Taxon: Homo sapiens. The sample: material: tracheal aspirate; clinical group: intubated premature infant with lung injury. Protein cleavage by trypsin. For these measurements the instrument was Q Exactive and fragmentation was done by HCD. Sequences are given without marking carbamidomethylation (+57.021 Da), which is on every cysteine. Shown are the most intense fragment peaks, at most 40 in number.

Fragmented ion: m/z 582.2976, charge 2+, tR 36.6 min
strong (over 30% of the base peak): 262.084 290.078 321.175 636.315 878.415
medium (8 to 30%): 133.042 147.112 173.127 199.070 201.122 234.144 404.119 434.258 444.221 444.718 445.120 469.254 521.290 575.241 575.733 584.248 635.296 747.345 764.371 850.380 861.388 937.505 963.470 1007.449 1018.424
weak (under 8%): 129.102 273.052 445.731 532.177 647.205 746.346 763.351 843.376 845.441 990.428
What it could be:
#1 SILSQADNTSK	99%
PTMs: none
Chemical formula: C47H82N14O20
Cleavages seen: 6 of 10
Source protein: IgGFc-binding protein (FCGBP, Q9Y6R7)
Location: 68-78
Species: Homo sapiens
Fragment assignments: y1 (147.112) | y2 (234.144) | y6 (635.296) | y7 (763.351) | y8 (850.380) | y9 (963.470) | b2 (201.122) | y1-H2O (129.102) | a2 (173.127)